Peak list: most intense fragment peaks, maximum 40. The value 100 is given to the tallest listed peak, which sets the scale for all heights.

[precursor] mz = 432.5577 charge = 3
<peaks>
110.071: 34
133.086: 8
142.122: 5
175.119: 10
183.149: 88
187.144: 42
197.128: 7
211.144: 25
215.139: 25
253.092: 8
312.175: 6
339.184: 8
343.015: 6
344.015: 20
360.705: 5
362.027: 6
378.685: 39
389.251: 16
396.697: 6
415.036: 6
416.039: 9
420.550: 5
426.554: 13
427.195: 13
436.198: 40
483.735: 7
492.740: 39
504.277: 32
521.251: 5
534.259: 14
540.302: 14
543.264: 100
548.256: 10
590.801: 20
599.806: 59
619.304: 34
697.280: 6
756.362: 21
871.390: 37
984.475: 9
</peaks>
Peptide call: PLTLDHDDLTR
ID confidence: high, 99%
Modified residues: none
Elemental formula: C55H90N16O20
Matched intensity: 89%
Backbone bonds with an ion: 9 of 10
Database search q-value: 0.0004
Species: Escherichia coli
Measured neutral mass: 1294.651 Da
Order taken from the database: L9-T10
Interpreted peaks: 175.12 -> y1 +R, 389.25 -> y3 +LT, 504.28 -> y4 +D, 619.30 -> y5 +D, 756.36 -> y6 +H, 378.69 -> y6^2, 871.39 -> y7 +D, 436.20 -> y7^2, 984.48 -> y8 +L, 492.74 -> y8^2, 543.26 -> y9^2 +T, 599.81 -> y10^2 +L, 211.14 -> b2 +PL, 540.30 -> b5 +TLD, 339.18 -> b6^2 +H, 396.70 -> b7^2 +D, 427.20 -> y7-H2O^2, 483.74 -> y8-H2O^2, 534.26 -> y9-H2O^2, 590.80 -> y10-H2O^2, 183.15 -> a2, 426.55 -> prec-H2O^3, 187.14 -> int(LT-CO), 197.13 -> int(LT-H2O), 215.14 -> int(LT), 253.09 -> int(DH), 110.07 -> immonium H

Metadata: Source organism: Escherichia coli. Peptides were generated by digestion with trypsin. The instrument was Orbitrap Astral.